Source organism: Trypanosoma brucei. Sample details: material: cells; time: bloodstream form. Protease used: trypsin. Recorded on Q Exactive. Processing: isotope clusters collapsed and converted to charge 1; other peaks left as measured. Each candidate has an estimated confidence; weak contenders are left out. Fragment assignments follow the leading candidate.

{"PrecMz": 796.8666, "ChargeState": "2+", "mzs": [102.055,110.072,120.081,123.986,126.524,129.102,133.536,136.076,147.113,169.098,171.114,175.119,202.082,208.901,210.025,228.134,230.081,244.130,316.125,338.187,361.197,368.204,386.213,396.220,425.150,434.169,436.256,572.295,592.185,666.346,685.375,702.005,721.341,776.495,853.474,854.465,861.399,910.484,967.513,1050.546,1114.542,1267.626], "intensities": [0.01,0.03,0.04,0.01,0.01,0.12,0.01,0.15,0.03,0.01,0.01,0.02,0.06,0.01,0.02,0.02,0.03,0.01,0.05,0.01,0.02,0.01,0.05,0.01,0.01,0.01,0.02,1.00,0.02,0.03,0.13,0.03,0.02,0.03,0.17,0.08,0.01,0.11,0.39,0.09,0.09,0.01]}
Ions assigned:
136.08: immonium Y
169.10: internal PA
202.08: b2+
316.13: b4+
361.20: y2+
368.20: internal PNR
425.15: internal GGYM[Oxidation]
572.30: y4+
685.38: y5+
853.47: y7+
910.48: y8+
967.51: y9+
1050.55: y10-CH4SO+
1114.54: y10+
Rank 1: NSGGYM[Oxidation]GGPALPNRW 99%
Molecular formula: C69H101N21O21S
Mass error: -0.9 ppm
Explained intensity: 76%
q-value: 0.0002
Residues the ladder does not order: N1-S2, P9-A10, P12-N13, R14-W15